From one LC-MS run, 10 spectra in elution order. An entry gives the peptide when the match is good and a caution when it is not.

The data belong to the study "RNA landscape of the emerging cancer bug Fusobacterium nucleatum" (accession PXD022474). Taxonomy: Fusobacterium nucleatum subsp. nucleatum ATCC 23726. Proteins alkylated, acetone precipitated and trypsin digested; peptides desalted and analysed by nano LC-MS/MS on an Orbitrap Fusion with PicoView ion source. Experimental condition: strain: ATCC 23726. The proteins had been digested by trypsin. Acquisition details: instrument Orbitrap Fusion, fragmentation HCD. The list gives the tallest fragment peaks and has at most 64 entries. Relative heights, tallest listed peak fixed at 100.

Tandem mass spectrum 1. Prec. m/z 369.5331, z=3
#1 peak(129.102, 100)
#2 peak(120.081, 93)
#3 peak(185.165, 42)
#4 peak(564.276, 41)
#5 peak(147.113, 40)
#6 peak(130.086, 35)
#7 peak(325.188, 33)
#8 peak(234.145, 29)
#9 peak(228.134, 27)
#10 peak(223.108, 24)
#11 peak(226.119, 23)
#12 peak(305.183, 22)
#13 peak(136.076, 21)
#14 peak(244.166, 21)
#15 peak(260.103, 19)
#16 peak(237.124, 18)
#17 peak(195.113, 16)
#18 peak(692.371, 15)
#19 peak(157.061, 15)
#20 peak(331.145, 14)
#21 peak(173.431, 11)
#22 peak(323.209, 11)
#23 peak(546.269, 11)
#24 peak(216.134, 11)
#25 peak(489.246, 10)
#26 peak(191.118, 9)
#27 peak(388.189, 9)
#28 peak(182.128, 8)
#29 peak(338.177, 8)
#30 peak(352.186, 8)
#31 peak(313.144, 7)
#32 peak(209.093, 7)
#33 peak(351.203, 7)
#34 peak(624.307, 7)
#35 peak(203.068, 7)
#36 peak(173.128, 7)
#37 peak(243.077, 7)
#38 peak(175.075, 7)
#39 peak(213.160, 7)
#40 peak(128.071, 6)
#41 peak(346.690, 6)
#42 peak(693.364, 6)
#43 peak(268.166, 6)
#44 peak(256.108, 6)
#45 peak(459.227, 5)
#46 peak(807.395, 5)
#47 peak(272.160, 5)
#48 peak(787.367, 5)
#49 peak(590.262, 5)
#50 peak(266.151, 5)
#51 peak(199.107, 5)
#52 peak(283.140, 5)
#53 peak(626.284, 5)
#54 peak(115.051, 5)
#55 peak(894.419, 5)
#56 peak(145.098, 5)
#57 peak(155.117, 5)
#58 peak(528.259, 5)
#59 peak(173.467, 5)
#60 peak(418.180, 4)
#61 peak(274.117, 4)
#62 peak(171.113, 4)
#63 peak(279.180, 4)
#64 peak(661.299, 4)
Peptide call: VLSDKGW[+15.9949]ASK, probability 75%
Measured neutral mass: 1105.577 Da
Peak identities: 147.113 -> y1; 234.145 -> y2; 305.183 -> y3; 564.276 -> y5; 692.371 -> y6; 346.690 -> y6²⁺; 807.395 -> y7; 213.160 -> b2; 272.160 -> b5²⁺; 129.102 -> y1-H2O; 130.086 -> y1-NH3; 216.134 -> y2-H2O; 489.246 -> y4-H2O; 546.269 -> y5-H2O; 338.177 -> y6-NH3²⁺; 185.165 -> a2

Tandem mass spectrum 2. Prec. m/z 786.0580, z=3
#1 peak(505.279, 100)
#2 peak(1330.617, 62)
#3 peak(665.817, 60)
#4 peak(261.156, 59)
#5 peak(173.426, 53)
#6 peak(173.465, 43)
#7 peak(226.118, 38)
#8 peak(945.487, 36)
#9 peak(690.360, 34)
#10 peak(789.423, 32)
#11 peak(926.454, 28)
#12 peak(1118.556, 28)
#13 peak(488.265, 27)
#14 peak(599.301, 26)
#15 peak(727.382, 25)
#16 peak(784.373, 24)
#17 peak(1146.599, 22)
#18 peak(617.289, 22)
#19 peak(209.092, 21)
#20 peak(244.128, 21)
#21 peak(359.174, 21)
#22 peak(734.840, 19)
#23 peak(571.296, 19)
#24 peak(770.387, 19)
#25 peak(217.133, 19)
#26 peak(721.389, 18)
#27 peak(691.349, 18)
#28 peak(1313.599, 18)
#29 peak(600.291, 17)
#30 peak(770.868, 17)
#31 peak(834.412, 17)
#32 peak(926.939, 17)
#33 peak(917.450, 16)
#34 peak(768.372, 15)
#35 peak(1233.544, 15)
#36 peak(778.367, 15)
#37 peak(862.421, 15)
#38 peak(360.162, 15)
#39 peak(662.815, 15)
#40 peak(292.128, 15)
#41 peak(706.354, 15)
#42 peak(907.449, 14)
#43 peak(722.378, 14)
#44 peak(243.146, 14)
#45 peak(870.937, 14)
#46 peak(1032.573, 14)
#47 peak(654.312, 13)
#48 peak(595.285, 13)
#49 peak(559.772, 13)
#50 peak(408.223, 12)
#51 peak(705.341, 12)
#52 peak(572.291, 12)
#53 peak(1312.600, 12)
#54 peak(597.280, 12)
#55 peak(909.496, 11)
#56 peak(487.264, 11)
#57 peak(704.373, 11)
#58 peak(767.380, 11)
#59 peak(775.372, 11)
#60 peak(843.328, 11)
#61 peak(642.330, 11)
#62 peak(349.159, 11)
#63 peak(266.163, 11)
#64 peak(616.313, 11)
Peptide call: LGYQHKW[+31.9898]AGHNSGVVGQPFNK, probability 85%
Elemental formula: C106H154N32O30
Measured neutral mass: 2355.152 Da
Peak identities: 261.156 -> y2; 408.223 -> y3; 505.279 -> y4; 690.360 -> y6; 789.423 -> y7; 1146.599 -> y11; 642.330 -> y12²⁺; 706.354 -> y14²⁺; 599.301 -> b5; 727.382 -> b6; 662.815 -> b11²⁺; 734.840 -> b13²⁺; 784.373 -> b14²⁺; 862.421 -> b16²⁺; 926.454 -> b17²⁺; 243.146 -> y2-H2O; 244.128 -> y2-NH3; 487.264 -> y4-H2O; 616.313 -> y5-NH3; 870.937 -> y16-NH3²⁺; 597.280 -> b10-NH3²⁺; 654.312 -> b11-NH3²⁺; 775.372 -> b14-H2O²⁺; 917.450 -> b17-H2O²⁺; 359.174 -> int. PFN

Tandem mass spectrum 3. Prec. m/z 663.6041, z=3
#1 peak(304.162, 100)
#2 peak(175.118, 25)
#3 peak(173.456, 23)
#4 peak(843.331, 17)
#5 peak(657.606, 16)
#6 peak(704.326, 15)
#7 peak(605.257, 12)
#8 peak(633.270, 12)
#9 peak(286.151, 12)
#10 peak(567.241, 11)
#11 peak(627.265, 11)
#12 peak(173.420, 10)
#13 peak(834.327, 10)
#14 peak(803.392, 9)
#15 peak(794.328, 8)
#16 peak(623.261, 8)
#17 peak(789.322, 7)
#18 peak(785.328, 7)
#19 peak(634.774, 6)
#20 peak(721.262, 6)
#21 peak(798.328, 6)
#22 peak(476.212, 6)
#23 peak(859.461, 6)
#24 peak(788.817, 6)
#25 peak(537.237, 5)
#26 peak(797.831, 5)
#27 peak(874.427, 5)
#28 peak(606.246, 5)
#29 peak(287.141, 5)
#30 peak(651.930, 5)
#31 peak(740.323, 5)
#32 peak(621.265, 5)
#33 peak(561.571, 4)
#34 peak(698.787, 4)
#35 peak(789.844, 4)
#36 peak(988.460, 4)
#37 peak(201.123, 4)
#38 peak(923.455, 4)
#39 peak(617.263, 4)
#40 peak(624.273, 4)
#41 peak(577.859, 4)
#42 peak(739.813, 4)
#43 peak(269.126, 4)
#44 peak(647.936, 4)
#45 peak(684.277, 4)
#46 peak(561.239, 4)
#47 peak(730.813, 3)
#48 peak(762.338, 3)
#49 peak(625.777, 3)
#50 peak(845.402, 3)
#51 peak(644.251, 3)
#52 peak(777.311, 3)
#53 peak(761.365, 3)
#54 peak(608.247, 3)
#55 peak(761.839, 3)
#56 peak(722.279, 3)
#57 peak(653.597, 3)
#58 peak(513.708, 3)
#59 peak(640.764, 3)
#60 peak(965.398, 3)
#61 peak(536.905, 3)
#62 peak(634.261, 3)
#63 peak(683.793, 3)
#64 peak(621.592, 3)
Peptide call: SSDC[+57.0215]RDLENAVVEGDER + a calcium ion in place of two protons (+37.947 Da) (site open), probability 90%
Measured neutral mass: 1987.790 Da
Peak identities: 175.118 -> y1; 304.162 -> y2; 476.212 -> y4; 605.257 -> y5; 704.326 -> y6; 803.392 -> y7; 874.427 -> y8; 988.460 -> y9; 634.774 -> y11²⁺; 567.241 -> y14³⁺; 721.262 -> b6; 834.327 -> b7; 843.331 -> b15²⁺; 286.151 -> y2-H2O; 287.141 -> y2-NH3; 625.777 -> y11-H2O²⁺; 761.839 -> y13-NH3²⁺; 684.277 -> b12-NH3²⁺; 777.311 -> b14-NH3²⁺; 657.606 -> prec-H2O³⁺; 762.338 -> y13-NH3²⁺+i

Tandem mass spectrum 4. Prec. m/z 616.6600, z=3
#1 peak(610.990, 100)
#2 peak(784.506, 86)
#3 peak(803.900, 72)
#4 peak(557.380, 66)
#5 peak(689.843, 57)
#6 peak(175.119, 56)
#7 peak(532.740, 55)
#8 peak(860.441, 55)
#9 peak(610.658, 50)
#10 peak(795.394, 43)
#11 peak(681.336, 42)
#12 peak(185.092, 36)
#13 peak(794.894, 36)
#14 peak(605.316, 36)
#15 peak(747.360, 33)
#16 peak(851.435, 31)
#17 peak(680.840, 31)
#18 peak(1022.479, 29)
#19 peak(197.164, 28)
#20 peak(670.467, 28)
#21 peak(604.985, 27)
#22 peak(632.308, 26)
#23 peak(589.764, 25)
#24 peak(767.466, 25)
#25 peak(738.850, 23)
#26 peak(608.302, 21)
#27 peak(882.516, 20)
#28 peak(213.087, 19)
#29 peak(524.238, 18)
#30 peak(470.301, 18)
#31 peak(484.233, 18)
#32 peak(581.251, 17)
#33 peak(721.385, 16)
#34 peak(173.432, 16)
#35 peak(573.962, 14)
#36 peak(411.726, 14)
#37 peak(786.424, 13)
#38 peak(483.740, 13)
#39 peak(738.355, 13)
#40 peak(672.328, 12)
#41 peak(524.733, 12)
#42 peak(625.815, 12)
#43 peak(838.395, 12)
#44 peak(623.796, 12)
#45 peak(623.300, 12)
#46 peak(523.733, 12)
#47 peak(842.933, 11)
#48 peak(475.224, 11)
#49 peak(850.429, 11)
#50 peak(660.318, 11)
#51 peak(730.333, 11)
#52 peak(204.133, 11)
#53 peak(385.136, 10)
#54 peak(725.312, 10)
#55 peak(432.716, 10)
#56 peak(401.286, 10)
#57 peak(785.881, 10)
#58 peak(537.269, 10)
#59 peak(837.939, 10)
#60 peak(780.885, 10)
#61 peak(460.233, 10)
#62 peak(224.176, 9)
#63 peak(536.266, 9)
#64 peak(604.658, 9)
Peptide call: unknown
Measured neutral mass: 1846.958 Da

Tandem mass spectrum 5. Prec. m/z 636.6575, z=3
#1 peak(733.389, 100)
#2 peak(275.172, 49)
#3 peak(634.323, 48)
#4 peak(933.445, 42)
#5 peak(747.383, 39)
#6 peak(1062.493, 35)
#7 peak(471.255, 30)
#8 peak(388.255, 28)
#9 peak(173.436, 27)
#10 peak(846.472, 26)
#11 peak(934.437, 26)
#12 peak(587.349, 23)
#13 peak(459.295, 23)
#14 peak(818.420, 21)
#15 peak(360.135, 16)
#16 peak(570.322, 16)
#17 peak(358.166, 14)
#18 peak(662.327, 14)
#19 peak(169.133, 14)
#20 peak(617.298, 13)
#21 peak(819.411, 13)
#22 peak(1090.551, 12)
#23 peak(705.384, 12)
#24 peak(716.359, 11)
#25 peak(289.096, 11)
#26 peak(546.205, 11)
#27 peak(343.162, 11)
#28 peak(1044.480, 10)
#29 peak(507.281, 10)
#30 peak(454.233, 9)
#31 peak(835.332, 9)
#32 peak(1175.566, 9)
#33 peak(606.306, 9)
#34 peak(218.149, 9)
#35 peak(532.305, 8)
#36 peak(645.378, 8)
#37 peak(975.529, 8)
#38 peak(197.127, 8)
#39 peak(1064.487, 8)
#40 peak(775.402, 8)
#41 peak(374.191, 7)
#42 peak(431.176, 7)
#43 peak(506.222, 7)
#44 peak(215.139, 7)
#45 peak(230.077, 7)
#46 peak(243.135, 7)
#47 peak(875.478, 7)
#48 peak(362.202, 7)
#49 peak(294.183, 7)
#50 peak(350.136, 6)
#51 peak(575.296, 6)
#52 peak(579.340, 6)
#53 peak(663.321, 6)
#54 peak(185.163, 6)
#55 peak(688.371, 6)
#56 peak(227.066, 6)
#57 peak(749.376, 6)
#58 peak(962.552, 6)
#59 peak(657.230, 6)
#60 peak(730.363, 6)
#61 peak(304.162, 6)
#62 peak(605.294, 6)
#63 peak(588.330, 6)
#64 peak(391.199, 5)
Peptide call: KN[+0.9840]NLYVIEDAC[+57.0215]QAIGAK, probability 70%; else KNN[+0.9840]LYVIEDAC[+57.0215]QAIGAK, probability 30%
The fragments leave the site open.
Measured neutral mass: 1906.951 Da
Peak identities (best match): 218.149 -> y2; 275.172 -> y3; 388.255 -> y4; 459.295 -> y5; 587.349 -> y6; 294.183 -> y6²⁺; 747.383 -> y7; 374.191 -> y7²⁺; 818.420 -> y8; 933.445 -> y9; 1062.493 -> y10; 1175.566 -> y11; 358.166 -> b3; 471.255 -> b4; 634.323 -> b5; 733.389 -> b6; 846.472 -> b7; 975.529 -> b8; 1090.551 -> b9; 570.322 -> y6-NH3; 730.363 -> y7-NH3; 1044.480 -> y10-H2O; 454.233 -> b4-NH3; 617.298 -> b5-NH3; 716.359 -> b6-NH3; 215.139 -> int. IE-CO; 230.077 -> int. N[+0.9840]N; 243.135 -> int. IE; 289.096 -> int. C[+57.0215]Q; 343.162 -> int. N[+0.9840]NL; 360.135 -> int. AC[+57.0215]Q; 391.199 -> int. NLY; 506.222 -> int. N[+0.9840]NLY

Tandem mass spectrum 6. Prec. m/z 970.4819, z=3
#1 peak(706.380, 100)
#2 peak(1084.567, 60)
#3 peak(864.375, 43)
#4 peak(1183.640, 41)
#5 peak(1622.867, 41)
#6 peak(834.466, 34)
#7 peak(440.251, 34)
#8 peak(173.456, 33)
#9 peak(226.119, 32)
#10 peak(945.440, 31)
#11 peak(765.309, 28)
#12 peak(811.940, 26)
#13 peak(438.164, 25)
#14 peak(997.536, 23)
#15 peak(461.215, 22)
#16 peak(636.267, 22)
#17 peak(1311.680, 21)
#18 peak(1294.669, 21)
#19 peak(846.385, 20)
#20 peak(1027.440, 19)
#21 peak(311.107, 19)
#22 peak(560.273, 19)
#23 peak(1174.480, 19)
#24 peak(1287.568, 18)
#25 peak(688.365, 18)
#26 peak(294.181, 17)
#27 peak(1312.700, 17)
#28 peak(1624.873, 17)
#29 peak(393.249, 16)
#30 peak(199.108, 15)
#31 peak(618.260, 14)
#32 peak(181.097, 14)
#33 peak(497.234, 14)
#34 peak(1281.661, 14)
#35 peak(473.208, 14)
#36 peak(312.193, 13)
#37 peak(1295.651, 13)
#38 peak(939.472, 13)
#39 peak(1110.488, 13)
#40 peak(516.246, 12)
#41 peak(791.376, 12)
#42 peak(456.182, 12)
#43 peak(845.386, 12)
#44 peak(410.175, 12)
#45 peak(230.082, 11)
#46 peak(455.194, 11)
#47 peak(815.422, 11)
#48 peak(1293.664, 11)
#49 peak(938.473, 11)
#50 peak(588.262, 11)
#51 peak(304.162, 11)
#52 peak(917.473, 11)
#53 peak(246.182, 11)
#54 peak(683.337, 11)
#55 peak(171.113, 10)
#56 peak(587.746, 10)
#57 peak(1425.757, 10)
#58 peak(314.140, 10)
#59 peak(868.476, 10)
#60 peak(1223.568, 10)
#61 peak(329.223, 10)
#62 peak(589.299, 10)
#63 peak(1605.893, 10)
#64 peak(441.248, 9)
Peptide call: [+27.9949]-DSNKYEVYM[+15.9949]LPTLQVSYKPTDFVK, probability 75%; else DS[+27.9949]NKYEVYM[+15.9949]LPTLQVSYKPTDFVK, probability 10%
The fragments leave the site open.
Measured neutral mass: 2908.424 Da
Peak identities (best match): 246.182 -> y2; 393.249 -> y3; 706.380 -> y6; 834.466 -> y7; 997.536 -> y8; 1084.567 -> y9; 1183.640 -> y10; 1311.680 -> y11; 1622.867 -> y14; 811.940 -> y14²⁺; 868.476 -> y15²⁺; 473.208 -> b4; 636.267 -> b5; 765.309 -> b6; 864.375 -> b7; 1027.440 -> b8; 1174.480 -> b9; 587.746 -> b9²⁺; 1287.568 -> b10; 688.365 -> y6-H2O; 1293.664 -> y11-H2O; 1294.669 -> y11-NH3; 455.194 -> b4-H2O; 618.260 -> b5-H2O; 1223.568 -> b10-CH4SO; 791.376 -> b13-NH3²⁺; 171.113 -> int. PT-CO; 181.097 -> int. PT-H2O; 199.108 -> int. PT; 294.181 -> int. LPT-H2O; 311.107 -> int. YM[+15.9949]; 312.193 -> int. LPT; 410.175 -> int. VYM[+15.9949]; 440.251 -> int. PTLQ; 560.273 -> int. PTDFV

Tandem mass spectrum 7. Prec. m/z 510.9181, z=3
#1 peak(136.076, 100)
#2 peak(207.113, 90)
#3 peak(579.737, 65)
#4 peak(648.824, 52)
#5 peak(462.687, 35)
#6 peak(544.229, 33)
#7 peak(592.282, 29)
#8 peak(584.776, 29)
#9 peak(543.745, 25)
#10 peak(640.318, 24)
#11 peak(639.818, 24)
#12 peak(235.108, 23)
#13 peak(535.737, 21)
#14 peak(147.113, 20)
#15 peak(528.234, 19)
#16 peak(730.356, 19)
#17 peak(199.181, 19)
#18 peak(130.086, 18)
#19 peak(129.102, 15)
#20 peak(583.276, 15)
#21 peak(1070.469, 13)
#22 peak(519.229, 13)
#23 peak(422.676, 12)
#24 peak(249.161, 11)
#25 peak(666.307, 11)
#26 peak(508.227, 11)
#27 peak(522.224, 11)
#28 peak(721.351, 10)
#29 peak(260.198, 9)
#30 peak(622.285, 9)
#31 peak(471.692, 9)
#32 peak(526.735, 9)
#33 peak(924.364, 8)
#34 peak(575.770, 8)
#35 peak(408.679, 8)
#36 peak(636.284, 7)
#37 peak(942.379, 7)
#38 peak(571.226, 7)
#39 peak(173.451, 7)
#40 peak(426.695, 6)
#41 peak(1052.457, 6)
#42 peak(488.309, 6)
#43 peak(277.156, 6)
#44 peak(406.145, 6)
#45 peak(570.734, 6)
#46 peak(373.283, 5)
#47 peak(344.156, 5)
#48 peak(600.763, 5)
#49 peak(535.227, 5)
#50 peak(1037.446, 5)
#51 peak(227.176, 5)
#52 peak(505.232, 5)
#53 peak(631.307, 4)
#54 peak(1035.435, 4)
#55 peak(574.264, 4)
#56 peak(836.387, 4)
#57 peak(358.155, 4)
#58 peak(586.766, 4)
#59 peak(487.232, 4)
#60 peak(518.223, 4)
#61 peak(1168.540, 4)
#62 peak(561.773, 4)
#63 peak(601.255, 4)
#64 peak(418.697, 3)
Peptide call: AYLISEEAQDLLK with a calcium ion in place of two protons (+37.947 Da) (unlocalised), probability 90%
Measured neutral mass: 1529.732 Da
Peak identities: 147.113 -> y1; 260.198 -> y2; 373.283 -> y3; 488.309 -> y4; 1070.469 -> y9; 535.737 -> y9²⁺; 592.282 -> y10²⁺; 648.824 -> y11²⁺; 730.356 -> y12²⁺; 235.108 -> b2; 129.102 -> y1-H2O; 130.086 -> y1-NH3; 1052.457 -> y9-H2O; 526.735 -> y9-H2O²⁺; 583.276 -> y10-H2O²⁺; 639.818 -> y11-H2O²⁺; 721.351 -> y12-H2O²⁺; 207.113 -> a2; 199.181 -> int. LI-CO; 227.176 -> int. LI; 249.161 -> int. YL-CO; 277.156 -> int. YL; 136.076 -> imm. Y; 640.318 -> y11-H2O²⁺+i

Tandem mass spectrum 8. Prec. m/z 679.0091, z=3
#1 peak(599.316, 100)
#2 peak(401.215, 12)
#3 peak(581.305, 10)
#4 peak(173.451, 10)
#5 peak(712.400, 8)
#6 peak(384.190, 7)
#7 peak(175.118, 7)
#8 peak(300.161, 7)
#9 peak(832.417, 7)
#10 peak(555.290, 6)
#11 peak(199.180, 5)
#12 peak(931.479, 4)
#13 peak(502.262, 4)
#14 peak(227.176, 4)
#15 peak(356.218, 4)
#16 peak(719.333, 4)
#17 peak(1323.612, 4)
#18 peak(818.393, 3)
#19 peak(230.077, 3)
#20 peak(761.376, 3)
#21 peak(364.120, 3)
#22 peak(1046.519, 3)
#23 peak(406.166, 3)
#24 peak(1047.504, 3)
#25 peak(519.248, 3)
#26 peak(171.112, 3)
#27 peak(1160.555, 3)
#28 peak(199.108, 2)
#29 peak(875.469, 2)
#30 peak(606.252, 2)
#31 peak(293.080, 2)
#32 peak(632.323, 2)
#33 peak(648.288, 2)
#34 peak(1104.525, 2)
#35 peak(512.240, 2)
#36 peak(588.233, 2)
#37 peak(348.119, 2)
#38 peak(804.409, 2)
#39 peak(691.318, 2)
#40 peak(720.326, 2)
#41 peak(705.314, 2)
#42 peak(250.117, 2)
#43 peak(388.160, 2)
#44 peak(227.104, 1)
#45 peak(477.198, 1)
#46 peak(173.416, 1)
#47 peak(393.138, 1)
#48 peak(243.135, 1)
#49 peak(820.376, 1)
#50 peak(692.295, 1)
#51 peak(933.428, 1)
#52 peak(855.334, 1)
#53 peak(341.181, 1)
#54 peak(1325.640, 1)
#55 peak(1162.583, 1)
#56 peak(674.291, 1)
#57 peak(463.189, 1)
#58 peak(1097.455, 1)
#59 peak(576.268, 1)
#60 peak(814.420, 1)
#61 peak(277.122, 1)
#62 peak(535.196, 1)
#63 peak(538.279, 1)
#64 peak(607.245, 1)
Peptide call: ILELM[+31.9898]EAVDNYIPTPER, probability 90%
Elemental formula: C89H143N21O31S
Measured neutral mass: 2034.005 Da
Peak identities: 175.118 -> y1; 401.215 -> y3; 502.262 -> y4; 599.316 -> y5; 300.161 -> y5²⁺; 712.400 -> y6; 875.469 -> y7; 1104.525 -> y9; 227.176 -> b2; 356.218 -> b3; 632.323 -> b5; 761.376 -> b6; 832.417 -> b7; 931.479 -> b8; 1046.519 -> b9; 1160.555 -> b10; 1323.612 -> b11; 384.190 -> y3-NH3; 581.305 -> y5-H2O; 199.180 -> a2; 171.112 -> int. AV; 199.108 -> int. PT; 227.104 -> int. PE; 230.077 -> int. DN; 243.135 -> int. LE; 277.122 -> int. LM[+31.9898]; 293.080 -> int. M[+31.9898]E; 364.120 -> int. M[+31.9898]EA; 393.138 -> int. DNY; 406.166 -> int. ELM[+31.9898]; 463.189 -> int. M[+31.9898]EAV; 477.198 -> int. LM[+31.9898]EA; 519.248 -> int. LELM[+31.9898]

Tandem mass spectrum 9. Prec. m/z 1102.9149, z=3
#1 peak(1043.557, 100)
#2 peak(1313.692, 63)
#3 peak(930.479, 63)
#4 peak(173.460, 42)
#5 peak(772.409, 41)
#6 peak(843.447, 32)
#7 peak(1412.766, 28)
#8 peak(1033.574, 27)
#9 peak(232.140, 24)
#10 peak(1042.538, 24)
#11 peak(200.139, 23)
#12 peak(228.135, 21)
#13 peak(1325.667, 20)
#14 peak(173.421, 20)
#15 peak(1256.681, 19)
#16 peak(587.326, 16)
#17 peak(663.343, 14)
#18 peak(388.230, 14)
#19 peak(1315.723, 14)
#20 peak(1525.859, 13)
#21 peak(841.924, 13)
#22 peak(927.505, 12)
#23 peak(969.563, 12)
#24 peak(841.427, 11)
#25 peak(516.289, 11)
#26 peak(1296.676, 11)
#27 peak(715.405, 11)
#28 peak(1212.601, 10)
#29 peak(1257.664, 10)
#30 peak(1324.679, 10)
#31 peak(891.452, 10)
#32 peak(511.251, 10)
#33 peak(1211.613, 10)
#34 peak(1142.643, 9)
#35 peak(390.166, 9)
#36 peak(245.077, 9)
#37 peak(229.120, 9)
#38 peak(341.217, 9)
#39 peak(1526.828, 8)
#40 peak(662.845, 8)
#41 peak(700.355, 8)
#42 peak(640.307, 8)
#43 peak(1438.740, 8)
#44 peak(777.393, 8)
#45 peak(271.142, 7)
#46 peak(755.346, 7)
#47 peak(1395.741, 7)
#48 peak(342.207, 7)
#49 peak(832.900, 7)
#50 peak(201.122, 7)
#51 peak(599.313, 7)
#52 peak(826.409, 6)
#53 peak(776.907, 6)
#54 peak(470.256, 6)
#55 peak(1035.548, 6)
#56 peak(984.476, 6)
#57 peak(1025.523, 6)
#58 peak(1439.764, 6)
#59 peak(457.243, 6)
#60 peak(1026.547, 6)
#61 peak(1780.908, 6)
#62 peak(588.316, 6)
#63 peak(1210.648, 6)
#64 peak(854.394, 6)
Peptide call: NILEETKVDPAN[+0.9840]IDEVIVGNVLSAGQAQGVGR, probability 60%; else NILEETKVDPANIDEVIVGNVLSAGQAQGVGR isolated at M+1, probability 30%
The 1 Da shift has two readings: isotope or deamidation.
Measured neutral mass: 3305.723 Da
Peak identities (best match): 232.140 -> y2; 388.230 -> y4; 516.289 -> y5; 587.326 -> y6; 772.409 -> y8; 843.447 -> y9; 930.479 -> y10; 1043.557 -> y11; 1142.643 -> y12; 1256.681 -> y13; 1313.692 -> y14; 1412.766 -> y15; 1525.859 -> y16; 228.135 -> b2; 341.217 -> b3; 470.256 -> b4; 599.313 -> b5; 700.355 -> b6; 927.505 -> b8; 1042.538 -> b9; 1210.648 -> b11; 1325.667 -> b12; 663.343 -> b12²⁺; 1438.740 -> b13; 777.393 -> b14²⁺; 841.924 -> b15²⁺; 891.452 -> b16²⁺; 1296.676 -> b25²⁺; 826.409 -> y9-NH3; 1026.547 -> y11-NH3; 1395.741 -> y15-NH3; 1025.523 -> b9-NH3; 832.900 -> b15-H2O²⁺; 200.139 -> a2; 201.122 -> int. LS; 229.120 -> int. N[+0.9840]I; 245.077 -> int. DE; 271.142 -> int. VGN

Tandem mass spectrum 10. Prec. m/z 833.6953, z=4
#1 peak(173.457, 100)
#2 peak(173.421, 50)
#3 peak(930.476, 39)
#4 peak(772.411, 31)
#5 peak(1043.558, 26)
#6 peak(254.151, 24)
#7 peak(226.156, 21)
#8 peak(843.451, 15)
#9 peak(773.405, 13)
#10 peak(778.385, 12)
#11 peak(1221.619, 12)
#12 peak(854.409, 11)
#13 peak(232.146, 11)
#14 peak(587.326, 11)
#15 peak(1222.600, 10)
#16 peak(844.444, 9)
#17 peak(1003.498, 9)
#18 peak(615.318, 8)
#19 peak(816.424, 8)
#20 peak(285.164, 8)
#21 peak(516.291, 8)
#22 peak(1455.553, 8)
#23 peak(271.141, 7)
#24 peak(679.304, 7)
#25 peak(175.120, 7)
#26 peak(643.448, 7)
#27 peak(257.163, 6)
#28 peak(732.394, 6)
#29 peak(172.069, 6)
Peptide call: [+26.0157]-NILEETKVDPANIDEVIVGNVLSAGQAQGVGR, probability 40%
Measured neutral mass: 3330.752 Da
Peak identities: 175.120 -> y1; 516.291 -> y5; 587.326 -> y6; 772.411 -> y8; 843.451 -> y9; 930.476 -> y10; 1043.558 -> y11; 254.151 -> b2; 732.394 -> b13²⁺; 226.156 -> a2; 271.141 -> int. VGN